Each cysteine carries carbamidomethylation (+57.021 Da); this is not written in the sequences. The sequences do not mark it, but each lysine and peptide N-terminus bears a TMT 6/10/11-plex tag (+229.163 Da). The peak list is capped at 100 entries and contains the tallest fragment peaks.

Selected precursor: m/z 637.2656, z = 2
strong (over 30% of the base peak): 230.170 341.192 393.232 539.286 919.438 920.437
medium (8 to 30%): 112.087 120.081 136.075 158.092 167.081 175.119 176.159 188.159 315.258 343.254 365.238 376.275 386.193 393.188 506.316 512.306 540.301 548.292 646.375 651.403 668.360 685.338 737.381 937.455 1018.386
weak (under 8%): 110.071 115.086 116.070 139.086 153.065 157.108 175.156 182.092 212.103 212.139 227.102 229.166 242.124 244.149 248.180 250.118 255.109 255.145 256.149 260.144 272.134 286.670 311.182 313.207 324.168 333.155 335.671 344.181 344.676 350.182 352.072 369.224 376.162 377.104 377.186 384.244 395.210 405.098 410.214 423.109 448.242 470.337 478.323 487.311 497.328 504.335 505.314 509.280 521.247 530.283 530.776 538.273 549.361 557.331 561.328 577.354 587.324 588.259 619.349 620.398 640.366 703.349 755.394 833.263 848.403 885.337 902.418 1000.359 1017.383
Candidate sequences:
1) YFQS(+79.97)PS(+79.97)R (98%)
Precursor error: +1.8 ppm
Explained intensity: 35%
Bond coverage: 4 of 6
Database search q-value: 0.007
From protein: Serine/arginine-rich splicing factor 7 (SRSF7, Q16629)
Species: Homo sapiens
Identified fragments: 112.087 = Imm-R-NH3; 120.081 = Imm-F; 136.075 = Imm-Y; 157.108 = y1-H2O+; 158.092 = y1-NH3+; 175.119 = y1+; 230.170 = intact tag; 341.192 = y3-H3PO4+; 365.238 = a1+; 393.232 = b1+; 512.306 = a2+; 540.301 = b2+; 640.366 = a3+; 668.360 = b3+; 737.381 = b4-H3PO4+

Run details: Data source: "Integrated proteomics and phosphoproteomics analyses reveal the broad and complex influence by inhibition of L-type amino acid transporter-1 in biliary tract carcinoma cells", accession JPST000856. Sample: Homo sapiens. Experimental condition: strain: KKU-100; material: biliary tract cancer cells; extract: IMAC phosphopeptide enrichment. Enzyme used for proteolysis: trypsin. Spectra were acquired on Q Exactive.